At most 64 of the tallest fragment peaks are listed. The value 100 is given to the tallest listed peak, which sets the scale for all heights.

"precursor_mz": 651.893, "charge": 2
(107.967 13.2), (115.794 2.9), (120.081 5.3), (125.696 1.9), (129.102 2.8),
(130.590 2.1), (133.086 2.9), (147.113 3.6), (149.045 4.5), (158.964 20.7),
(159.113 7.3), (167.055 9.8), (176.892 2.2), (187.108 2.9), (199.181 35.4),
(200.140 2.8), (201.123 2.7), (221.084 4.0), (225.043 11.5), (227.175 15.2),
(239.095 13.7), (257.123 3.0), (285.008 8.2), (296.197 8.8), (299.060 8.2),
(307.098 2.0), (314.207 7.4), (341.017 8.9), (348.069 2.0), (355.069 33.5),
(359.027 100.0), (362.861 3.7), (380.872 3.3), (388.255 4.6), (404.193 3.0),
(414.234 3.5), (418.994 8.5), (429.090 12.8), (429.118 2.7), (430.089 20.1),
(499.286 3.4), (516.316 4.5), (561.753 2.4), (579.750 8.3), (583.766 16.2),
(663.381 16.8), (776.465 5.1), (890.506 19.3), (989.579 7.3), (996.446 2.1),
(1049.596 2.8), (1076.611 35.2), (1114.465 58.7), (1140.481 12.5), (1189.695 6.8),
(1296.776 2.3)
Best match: ILSVNIFQQLK
How sure: 99%
Runners-up: -
Calculated mass: 1301.7707 Da
Explained intensity: 31%
Bond coverage: 9 of 10
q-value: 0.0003
Species: Nitrososphaera viennensis
Measured neutral mass: 1301.771 Da
Order taken from the database: Q9-L10
Annotation:
199.181 → a2
1076.611 → y9
890.506 → y7
663.381 → y5
227.175 → b2
296.197 → b3-H2O
314.207 → b3
989.579 → y8
1189.695 → y10
120.081 → imm(F)
776.465 → y6
388.255 → y3
516.316 → y4
147.113 → y1
414.234 → int(LSVN)
499.286 → y4-NH3
404.193 → int(FQQ)
129.102 → y1-H2O

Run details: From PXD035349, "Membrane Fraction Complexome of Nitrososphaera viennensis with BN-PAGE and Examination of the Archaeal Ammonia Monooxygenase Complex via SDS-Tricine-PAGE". The sample material stems from Nitrososphaera viennensis EN76. The study characterises the membrane protein complexes of the ammonia-oxidizing archaeon Nitrososphaera viennensis to determine the subunit composition of the ammonia monooxygenase (AMO) complex. Membrane proteins from bioreactor-grown cells were separated by blue native PAGE, and gel bands were analysed by proteomics. The main AMO band was further resolved by SDS-Tricine-PAGE, and an AmoC band was digested with trypsin, chymotrypsin or GluC to distinguish AmoC homologs. Sample details: strain: EN76; material: membrane fraction; medium: freshwater medium with ammonium chloride and pyruvate; setting: continuous bioreactor culture; extract: n-dodecyl-beta-D-maltoside solubilised membrane proteins, gel bands. Protease for the digest: trypsin. Note that the instrument was Q Exactive HF. Processing: isotope clusters collapsed and converted to charge 1; other peaks left as measured.